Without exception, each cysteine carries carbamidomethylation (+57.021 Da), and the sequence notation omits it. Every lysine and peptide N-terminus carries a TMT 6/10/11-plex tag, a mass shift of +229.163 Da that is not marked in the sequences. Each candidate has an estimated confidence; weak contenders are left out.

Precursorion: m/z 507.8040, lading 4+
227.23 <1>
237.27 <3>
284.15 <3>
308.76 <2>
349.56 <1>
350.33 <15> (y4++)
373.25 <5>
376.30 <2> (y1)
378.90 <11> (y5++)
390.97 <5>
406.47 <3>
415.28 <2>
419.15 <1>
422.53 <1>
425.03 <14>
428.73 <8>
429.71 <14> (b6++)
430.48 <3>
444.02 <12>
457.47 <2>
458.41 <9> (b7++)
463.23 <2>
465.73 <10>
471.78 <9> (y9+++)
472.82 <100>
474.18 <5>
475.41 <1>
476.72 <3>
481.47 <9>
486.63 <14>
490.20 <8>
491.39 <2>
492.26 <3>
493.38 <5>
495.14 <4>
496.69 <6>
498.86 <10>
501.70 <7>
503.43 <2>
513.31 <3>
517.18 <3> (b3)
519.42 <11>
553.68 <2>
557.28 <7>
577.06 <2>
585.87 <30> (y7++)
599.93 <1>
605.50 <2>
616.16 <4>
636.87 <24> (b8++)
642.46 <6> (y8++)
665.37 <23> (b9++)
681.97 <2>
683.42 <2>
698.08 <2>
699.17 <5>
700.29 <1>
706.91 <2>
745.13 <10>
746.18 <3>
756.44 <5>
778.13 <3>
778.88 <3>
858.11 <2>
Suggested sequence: DTAVELGKGPEPK, 99%
Molecular formula: C82[13C]12H157N18[15N]3O27; Protein match: Microtubule-associated protein 1A (Map1a, Q9QYR6); Organism: Mus musculus; Residues whose order the peaks leave open: D1-A3, P10-P12

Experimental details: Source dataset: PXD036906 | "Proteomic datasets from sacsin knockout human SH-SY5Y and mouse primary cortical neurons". Sample species: Mus musculus. The peptides result from digestion with trypsin. Fragmentation | CID. MS2 resolution: low (0.5 m/z tolerance).